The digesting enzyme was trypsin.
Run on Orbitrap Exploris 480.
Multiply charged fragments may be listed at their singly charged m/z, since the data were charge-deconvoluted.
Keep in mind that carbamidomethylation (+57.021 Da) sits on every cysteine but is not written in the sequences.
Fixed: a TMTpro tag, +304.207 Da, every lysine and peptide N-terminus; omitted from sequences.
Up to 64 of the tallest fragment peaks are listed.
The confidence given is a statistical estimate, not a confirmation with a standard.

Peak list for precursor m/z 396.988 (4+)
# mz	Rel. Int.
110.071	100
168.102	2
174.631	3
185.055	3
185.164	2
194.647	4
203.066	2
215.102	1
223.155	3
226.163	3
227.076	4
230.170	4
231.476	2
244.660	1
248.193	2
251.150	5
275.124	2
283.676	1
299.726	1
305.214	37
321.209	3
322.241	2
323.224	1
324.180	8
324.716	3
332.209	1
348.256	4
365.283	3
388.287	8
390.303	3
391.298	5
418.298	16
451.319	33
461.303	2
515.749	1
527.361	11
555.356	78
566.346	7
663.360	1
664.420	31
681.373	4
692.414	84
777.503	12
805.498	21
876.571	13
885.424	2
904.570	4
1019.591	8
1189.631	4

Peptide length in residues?
The peptide is 8 residues long.

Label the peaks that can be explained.
* 451.319 = y_1 +K
* 226.163 = y_1^2+
* 566.346 = y_2 +D
* 283.676 = y_2^2+
* 681.373 = y_3 +D
* 418.298 = b_1 +L
* 555.356 = b_2 +H
* 692.414 = b_3 +H
* 231.476 = b_3^3+
* 805.498 = b_4 +L
* 904.570 = b_5 +V
* 1019.591 = b_6 +D
* 663.360 = y_3-18
* 390.303 = a_1
* 527.361 = a_2
* 664.420 = a_3
* 777.503 = a_4
* 876.571 = a_5
* 215.102 = int(VD)
* 223.155 = int(HL-28)
* 251.150 = int(HL)
* 275.124 = int(HH)
* 110.071 = H immonium
* 305.214 = cleaved tag

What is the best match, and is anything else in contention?
1. LHHLVDDK (confidence 0.99)

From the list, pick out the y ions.
y1, y2 and y3.

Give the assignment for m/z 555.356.
The m/z 555.356 peak is b_2, meaning the first 2 residues (LH), charge 1+.

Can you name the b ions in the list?
b1, b2, b3, b4, b5 and b6.